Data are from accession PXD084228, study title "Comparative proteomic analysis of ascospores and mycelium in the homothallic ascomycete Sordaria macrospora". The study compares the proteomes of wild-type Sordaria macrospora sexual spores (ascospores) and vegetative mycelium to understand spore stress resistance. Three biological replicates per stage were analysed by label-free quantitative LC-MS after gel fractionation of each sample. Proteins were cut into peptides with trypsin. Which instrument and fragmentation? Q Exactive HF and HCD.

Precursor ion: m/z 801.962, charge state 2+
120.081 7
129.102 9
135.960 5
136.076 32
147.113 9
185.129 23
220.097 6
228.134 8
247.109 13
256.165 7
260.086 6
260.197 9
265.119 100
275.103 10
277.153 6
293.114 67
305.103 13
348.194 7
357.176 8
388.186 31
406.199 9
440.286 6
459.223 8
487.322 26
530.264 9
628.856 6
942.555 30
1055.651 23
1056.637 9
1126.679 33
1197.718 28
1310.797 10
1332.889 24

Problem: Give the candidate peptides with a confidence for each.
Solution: EYLAALENIVNILK
Probability: 99%

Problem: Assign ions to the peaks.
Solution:
129.10: y1-18
136.08: imm. Y
147.11: y1
185.13: internal-LA
228.13: internal-NI
256.17: internal-LAA
260.20: y2
265.12: a2
275.10: b2-18
277.15: internal-YL
293.11: b2
348.19: internal-YLA
357.18: internal-LEN
388.19: b3-18
406.20: b3
440.29: internal-IVNI
459.22: b4-18
487.32: y4
530.26: b5-18
942.56: y8
1055.65: y9
1126.68: y10
1197.72: y11
1310.80: y12

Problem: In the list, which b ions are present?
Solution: b2 and b3.

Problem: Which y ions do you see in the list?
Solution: y1, y2, y4, y8, y9, y10, y11 and y12.

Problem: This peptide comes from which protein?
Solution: Glycolipid transfer protein domain-containing protein (SMACR_01205, A0A8S8ZVZ2), residues 183 to 196.